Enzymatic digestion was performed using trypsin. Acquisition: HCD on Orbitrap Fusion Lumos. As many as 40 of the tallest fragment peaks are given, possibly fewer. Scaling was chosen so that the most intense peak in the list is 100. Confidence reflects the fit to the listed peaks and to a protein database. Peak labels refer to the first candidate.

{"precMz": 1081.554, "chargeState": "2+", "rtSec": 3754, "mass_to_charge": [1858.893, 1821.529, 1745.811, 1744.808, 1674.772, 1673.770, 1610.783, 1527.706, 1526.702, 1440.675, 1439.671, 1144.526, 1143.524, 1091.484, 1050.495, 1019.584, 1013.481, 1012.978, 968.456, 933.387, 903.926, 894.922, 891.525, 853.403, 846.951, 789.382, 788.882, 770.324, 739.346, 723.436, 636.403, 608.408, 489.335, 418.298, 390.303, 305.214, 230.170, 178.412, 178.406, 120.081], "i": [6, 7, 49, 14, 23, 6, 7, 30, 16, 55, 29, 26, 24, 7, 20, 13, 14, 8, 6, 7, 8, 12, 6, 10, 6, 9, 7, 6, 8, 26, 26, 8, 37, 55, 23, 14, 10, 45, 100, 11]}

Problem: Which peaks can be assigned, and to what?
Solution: 770.324 [y7], 933.387 [y8 +Y], 1143.524 [y10 +PL], 1439.671 [y13 +PAQ], 1526.702 [y14 +S], 1673.770 [y15 +F], 1744.808 [y16 +A], 418.298 [b1 +[TMTpro]-I], 489.335 [b2 +A], 636.403 [b3 +F], 723.436 [b4 +S], 891.525 [b6 +PA], 1019.584 [b7 +Q], 390.303 [a1], 608.408 [a3], 120.081 [imm. F], 305.214 [whole tag], 1144.526 [y10 13C]

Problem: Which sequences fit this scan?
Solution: [TMTpro]-IAFSPAQPLYAC[Carbamidomethyl]GSYGR (confidence 99%)

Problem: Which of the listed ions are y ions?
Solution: y7, y8, y10, y13, y14, y15 and y16.

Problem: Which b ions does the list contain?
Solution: b1, b2, b3, b4, b6 and b7.

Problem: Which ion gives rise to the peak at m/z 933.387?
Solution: That's y8 at m/z 933.387, in other words the last 8 residues (YACGSYGR), charge 1+.